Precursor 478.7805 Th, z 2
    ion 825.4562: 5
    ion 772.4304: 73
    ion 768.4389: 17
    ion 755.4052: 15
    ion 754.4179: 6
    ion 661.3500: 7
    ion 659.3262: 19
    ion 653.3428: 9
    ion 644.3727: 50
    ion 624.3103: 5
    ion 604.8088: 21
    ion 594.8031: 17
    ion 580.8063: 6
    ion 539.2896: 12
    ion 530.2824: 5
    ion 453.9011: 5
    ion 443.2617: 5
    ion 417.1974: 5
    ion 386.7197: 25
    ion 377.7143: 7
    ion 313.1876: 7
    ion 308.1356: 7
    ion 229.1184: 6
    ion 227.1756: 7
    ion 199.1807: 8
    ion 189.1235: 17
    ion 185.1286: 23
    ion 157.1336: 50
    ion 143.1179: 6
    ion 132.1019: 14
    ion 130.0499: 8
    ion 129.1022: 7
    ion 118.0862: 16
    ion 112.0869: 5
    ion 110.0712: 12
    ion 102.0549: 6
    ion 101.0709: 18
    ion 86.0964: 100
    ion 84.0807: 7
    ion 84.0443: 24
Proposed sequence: ALQGRLEGL
Confidence in the match: 99%
Could also be: nothing close
Elemental formula: C41H73N13O13 | Calculated monoisotopic mass: 955.5451 Da | Precursor error: +1.4 ppm | Cleavages seen: 5 of 8 | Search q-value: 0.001 | Taxon: Homo sapiens | Precursor neutral mass: 955.546 Da | Order not shown by the fragments: G4-E7
What each peak is: y1 at 132.1019 | y2 at 189.1235 | y6 at 644.3727 | y7 at 772.4304 | y7^2+ at 386.7197 | y8^2+ at 443.2617 | b2 at 185.1286 | b3 at 313.1876 | b7 at 768.4389 | b8 at 825.4562 | y7-18 at 754.4179 | y7-17 at 755.4052 | y7-18^2+ at 377.7143 | a2 at 157.1336 | imm E-18 at 84.0443 | imm L/I at 86.0964 | imm Q at 101.0709 | imm E at 102.0549 | imm R-17 at 112.0869

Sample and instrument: The sample is from Homo sapiens. Sample conditions: run type: fraction series; strain: SK-N-MC expressing HLA-A*02:01; material: cells; health: Ewing sarcoma; treatment: interferon gamma; dose: 100 IU/mL; time: 24 h; extract: HLA class I peptides (bb7.2 immunoprecipitation); fraction: 9. No protease was used to prepare these peptides. Spectra from Orbitrap Fusion, fragmentation method HCD.